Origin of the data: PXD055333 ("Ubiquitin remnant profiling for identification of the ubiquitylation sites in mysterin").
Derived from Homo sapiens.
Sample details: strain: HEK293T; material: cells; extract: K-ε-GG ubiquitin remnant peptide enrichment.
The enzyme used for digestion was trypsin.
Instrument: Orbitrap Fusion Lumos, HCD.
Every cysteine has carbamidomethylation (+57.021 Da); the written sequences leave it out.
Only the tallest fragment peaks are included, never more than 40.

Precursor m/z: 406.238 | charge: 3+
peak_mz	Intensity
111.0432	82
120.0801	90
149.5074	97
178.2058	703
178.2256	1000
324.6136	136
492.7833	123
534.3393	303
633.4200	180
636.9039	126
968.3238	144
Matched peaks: 534.3393 [y4], 633.4200 [y5 +V], 120.0801 [imm(F)]
Candidate sequences: {"WFHIVFVLR": "90%"}
Mods: none
Monoisotopic mass: 1215.6917 Da
Explained intensity: 19%
Bond coverage: 2 of 8
Taxon: Homo sapiens
Observed mass: 1215.692 Da
Order not shown by the fragments: W1-I4, F6-R9